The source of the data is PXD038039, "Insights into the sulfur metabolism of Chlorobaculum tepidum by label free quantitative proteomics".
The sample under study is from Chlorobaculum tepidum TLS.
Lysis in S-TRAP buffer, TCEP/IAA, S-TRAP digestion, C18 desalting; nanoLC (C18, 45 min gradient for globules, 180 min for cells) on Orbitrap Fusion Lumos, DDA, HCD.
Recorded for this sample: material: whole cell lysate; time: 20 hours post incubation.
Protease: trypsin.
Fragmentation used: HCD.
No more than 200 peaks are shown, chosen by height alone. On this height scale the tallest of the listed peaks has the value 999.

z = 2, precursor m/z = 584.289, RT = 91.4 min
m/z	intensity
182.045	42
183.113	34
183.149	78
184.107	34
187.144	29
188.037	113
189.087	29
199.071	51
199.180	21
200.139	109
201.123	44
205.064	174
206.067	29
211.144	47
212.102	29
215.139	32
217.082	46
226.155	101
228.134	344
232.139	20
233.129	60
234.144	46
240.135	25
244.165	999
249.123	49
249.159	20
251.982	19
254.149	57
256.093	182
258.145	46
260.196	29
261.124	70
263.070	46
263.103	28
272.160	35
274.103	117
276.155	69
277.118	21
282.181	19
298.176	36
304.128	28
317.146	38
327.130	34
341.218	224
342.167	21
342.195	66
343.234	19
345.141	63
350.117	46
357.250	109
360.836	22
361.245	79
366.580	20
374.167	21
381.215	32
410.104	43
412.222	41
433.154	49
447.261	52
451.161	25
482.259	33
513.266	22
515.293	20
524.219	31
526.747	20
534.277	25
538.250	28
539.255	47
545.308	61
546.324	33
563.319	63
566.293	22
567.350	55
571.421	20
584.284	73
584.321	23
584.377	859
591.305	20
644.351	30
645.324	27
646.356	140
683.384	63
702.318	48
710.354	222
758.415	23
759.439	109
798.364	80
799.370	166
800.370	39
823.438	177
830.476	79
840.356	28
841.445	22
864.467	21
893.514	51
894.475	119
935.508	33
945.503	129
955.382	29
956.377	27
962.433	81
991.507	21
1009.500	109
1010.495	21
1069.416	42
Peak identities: y2 +IK 260.196; y3 +T 361.245; y4 +W(ox) 563.319; y5 +M(ox) 710.354; y6 +I 823.438; y6^2 412.222; y7 +A 894.475; y8 +D 1009.500; b3 +GTD 274.103; b4 +A 345.141; y3-18 343.234; y4-18 545.308; y5-64 646.356; y6-64 759.439; y7-64 830.476; y8-64 945.503; b3-18 256.093; b4-18 327.130; a4 317.146; y8 iso1 1010.495
Call: GTDAIM(ox)W(ox)TIK, 0.90
Mods: oxidation on M6 and oxidation on W7
Bonds covered: 7 of 9
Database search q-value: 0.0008
Precursor neutral mass: 1166.563 Da
Residues whose order the peaks leave open: G1-T2, I9-K10